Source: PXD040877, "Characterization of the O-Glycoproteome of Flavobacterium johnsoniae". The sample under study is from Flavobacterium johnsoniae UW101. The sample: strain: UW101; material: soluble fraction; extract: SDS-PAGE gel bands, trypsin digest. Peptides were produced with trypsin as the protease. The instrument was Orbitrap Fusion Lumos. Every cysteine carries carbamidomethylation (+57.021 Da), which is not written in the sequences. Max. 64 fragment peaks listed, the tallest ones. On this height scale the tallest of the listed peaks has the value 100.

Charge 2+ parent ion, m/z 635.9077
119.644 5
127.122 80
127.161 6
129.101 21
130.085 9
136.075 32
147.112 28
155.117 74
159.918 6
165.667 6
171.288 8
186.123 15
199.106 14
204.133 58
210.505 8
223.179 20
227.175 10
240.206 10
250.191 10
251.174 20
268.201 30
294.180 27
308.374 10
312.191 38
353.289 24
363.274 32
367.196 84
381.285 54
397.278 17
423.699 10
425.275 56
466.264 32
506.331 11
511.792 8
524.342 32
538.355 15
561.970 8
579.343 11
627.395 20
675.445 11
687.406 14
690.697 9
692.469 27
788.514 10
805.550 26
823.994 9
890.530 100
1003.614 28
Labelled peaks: [(127.122, "a1"), (129.101, "y1-H2O"), (130.085, "y1-NH3"), (136.075, "imm(Y)"), (147.112, "y1"), (155.117, "b1"), (186.123, "y2-H2O"), (199.106, "int PT"), (204.133, "y2"), (227.175, "int LI"), (240.206, "a2"), (250.191, "b2-H2O"), (251.174, "b2-NH3"), (268.201, "b2"), (294.180, "int IPT-H2O"), (312.191, "int IPT"), (353.289, "a3"), (363.274, "b3-H2O"), (367.196, "y3"), (381.285, "b3"), (425.275, "int LIPT"), (466.264, "y4"), (524.342, "int PTLLV"), (579.343, "y5"), (627.395, "prec-NH3++"), (675.445, "b6-NH3"), (687.406, "int PTLLVY"), (692.469, "b6"), (805.550, "b7"), (890.530, "y8"), (1003.614, "y9")]
Ranked matches:
1. [Delta:H(2)C(2)]-KLIPTLLVYGK (confidence 90%)
PTMs: an acetaldehyde adduct on the N-terminus | Theoretical neutral mass: 1269.8060 Da | Mass error: -4.1 ppm | Share of listed intensity explained: 86% | Species: Flavobacterium johnsoniae